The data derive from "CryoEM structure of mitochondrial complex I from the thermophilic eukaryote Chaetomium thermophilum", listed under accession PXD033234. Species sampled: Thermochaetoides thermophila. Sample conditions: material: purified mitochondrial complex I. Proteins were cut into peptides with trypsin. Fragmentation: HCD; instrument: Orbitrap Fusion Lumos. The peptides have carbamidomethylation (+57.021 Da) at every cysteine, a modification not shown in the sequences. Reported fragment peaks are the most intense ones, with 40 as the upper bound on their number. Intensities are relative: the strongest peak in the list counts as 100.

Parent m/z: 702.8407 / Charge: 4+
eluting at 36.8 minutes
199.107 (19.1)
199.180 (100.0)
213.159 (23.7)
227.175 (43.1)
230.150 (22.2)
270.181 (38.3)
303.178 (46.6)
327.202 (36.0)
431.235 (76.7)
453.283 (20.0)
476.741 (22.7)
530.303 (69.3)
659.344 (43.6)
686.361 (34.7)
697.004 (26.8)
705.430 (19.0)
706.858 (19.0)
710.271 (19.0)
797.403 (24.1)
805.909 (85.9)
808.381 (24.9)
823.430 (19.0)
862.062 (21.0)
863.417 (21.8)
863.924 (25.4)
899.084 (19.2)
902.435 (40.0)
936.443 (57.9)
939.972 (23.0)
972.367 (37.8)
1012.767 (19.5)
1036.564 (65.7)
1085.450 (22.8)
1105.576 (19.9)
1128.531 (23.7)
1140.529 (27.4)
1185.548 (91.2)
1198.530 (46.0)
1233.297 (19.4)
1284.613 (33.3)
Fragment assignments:
303.178 → y3
431.235 → y4
530.303 → y5
659.344 → y6
902.435 → y9
1128.531 → y11
1185.548 → y12
1284.613 → y13
706.858 → y14^2+
805.909 → y16^2+
863.417 → y17^2+
899.084 → y25^3+
227.175 → b2
808.381 → b7
936.443 → b8
1198.530 → b10
797.403 → y16-17^2+
199.180 → a2
199.107 → PT internal
230.150 → TK internal
327.202 → PTK internal
863.924 → y17^2+ isotope
Peptide: LLEEHADQFDPTKVGPEGGEEVQGAR
Certainty: secure
Modified residues: none
Chemical formula: C120H186N34O44
Monoisotopic mass: 2807.3362 Da
Mass error: -0.9 ppm
Share of listed intensity explained: 67%
Bonds covered: 15 of 25
Organism: Chaetomium thermophilum
Neutral mass: 2807.334 Da